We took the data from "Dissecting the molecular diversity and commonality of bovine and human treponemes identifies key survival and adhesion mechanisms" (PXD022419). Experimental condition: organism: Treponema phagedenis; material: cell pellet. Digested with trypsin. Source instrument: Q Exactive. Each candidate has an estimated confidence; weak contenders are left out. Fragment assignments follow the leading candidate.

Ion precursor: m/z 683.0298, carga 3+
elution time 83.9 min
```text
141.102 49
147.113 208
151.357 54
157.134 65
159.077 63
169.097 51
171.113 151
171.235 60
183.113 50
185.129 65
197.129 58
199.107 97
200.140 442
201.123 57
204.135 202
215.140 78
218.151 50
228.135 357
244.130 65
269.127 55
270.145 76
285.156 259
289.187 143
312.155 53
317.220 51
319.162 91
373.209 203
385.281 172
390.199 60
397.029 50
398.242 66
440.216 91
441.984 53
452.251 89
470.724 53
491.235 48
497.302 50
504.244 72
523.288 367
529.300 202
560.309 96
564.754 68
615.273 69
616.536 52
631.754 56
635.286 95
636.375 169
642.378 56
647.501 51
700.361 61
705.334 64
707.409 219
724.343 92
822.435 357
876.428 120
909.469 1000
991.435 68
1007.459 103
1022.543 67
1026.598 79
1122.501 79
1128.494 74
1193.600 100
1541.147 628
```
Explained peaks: 147.113 y(1), 218.151 y(2), 289.187 y(3), 452.251 y(4), 523.288 y(5), 636.375 y(6), 707.409 y(7), 822.435 y(8), 909.469 y(9), 228.135 b(2), 285.156 b(3), 398.242 b(4), 201.123 y(2)-NH3, 200.140 a(2), 157.134 int(AI-CO), 171.113 int(LG), 185.129 int(AI)
Shortlist: {"NLGLVDELGNLSDAIAYAAK": "99%"}
Modified residues: none
Formula: C90H147N23O31
Theoretical neutral mass: 2046.0633 Da
Share of listed intensity explained: 49%
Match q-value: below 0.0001
Protein match: Signal peptide peptidase SppA (sppA, A0A0B7GW95)
Measured neutral mass: 2046.068 Da
Order taken from the database: N1-L2, V5-L11